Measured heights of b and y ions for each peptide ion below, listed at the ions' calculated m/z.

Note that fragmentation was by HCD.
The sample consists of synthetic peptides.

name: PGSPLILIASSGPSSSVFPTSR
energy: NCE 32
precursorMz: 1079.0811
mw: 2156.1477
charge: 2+
mass_to_charge: [1366.660, 1479.744, 1295.623, 565.334, 460.251, 1121.559, 1208.591, 678.419, 1064.537, 452.250, 1592.828, 242.114, 607.320, 791.503, 175.119, 155.081]
h: [100, 59, 49, 37, 36, 30, 30, 28, 24, 23, 21, 16, 11, 11, 8, 5]
ion: ["y14", "y15", "y13", "b6", "y4", "y11", "y12", "b7", "y10", "b5", "y16", "b3", "y5", "b8", "y1", "b2"]

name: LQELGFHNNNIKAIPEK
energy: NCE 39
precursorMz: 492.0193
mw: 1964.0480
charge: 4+
mass_to_charge: [373.208, 147.113, 685.424, 242.150, 276.155, 639.352, 486.292, 541.298, 371.193, 426.570, 1140.637, 741.397, 570.822, 1167.554, 494.600, 187.108]
h: [100, 41, 13, 13, 12, 8, 8, 6, 5, 4, 3, 3, 2, 2, 2, 1]
ion: ["y3", "y1", "y6", "b2", "y2", "y11(2+)", "y4", "b5", "b3", "y11(3+)", "y10", "y13(2+)", "y10(2+)", "b10", "y13(3+)", "y3(2+)"]

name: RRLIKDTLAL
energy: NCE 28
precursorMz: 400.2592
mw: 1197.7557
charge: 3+
mass_to_charge: [534.338, 498.819, 391.753, 132.102, 203.139, 442.277, 334.240, 539.378, 426.294, 417.271, 313.210, 883.547, 157.108, 782.500, 213.650]
h: [100, 87, 86, 84, 37, 35, 8, 8, 7, 5, 4, 3, 3, 2, 2]
ion: ["b9(2+)", "b8(2+)", "b6(2+)", "y1", "y2", "b7(2+)", "b5(2+)", "b4", "b3", "y4", "b2", "b7", "b2(2+)", "b6", "b3(2+)"]

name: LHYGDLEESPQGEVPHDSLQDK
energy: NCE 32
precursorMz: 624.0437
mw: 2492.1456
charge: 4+
mass_to_charge: [483.904, 725.352, 939.453, 699.346, 828.389, 147.113, 470.230, 251.150, 586.262, 705.341, 957.431, 612.796, 1044.463, 414.214, 676.826, 1224.585, 590.314, 262.140, 512.914]
h: [100, 83, 64, 49, 40, 38, 37, 32, 29, 24, 24, 24, 20, 19, 18, 14, 13, 13, 9]
ion: ["y13(3+)", "y13(2+)", "y8", "b6", "b7", "y1", "y8(2+)", "b2", "b5", "y6", "b8", "y11(2+)", "b9", "b3", "y12(2+)", "y11", "y5", "y2", "y14(3+)"]

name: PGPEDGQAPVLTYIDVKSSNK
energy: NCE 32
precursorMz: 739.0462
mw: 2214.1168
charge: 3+
mass_to_charge: [752.321, 777.410, 948.442, 890.494, 1053.557, 1154.605, 147.113, 435.220, 662.383, 563.315, 496.204, 681.284, 1267.689, 1061.526, 732.409, 381.177, 445.751, 155.081, 261.156, 634.348, 527.282]
h: [100, 74, 65, 54, 48, 44, 30, 30, 28, 26, 22, 21, 21, 20, 19, 18, 18, 16, 10, 10, 9]
ion: ["b8", "y7", "b10", "y8", "y9", "y10", "y1", "y4", "y6", "y5", "b5", "b7", "y11", "b11", "y13(2+)", "b4", "y8(2+)", "b2", "y2", "y11(2+)", "y9(2+)"]